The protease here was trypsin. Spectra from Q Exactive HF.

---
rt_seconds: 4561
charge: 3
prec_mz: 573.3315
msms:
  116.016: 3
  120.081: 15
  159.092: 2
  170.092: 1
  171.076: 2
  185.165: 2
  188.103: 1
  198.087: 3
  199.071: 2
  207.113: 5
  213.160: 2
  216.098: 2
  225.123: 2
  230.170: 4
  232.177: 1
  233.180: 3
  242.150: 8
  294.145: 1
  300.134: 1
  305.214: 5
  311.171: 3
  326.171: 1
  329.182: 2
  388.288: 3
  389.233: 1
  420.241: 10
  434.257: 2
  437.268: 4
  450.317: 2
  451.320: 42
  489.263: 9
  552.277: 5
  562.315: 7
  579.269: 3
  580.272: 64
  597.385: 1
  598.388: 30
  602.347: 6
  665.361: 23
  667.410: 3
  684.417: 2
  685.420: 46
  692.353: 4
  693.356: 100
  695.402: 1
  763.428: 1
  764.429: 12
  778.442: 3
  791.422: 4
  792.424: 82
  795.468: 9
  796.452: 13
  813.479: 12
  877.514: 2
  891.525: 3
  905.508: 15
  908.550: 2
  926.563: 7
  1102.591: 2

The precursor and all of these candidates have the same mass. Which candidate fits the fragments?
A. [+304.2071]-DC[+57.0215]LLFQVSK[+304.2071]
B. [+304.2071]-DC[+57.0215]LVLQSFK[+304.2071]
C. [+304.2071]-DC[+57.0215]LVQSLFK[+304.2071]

B. Totals of matched b and y ions: 4 for A, 10 for B and 7 for C.

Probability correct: 99%
Assignments:
120.081,Imm-F
185.165,internal-LV-CO
188.103,internal-QS-CO
198.087,internal-QS-H2O
213.160,internal-LV
216.098,internal-QS
242.150,internal-LQ
305.214,cleaved tag
311.171,internal-LQS-H2O
329.182,internal-LQS
420.241,b1
451.320,y1
552.277,a2
580.272,b2
598.388,y2
665.361,a3
667.410,y3-H2O
685.420,y3
693.356,b3
764.429,a4
792.424,b4
795.468,y4-H2O
796.452,y4-NH3
813.479,y4
877.514,a5
905.508,b5
908.550,y5-H2O
926.563,y5
1102.591,b7-H2O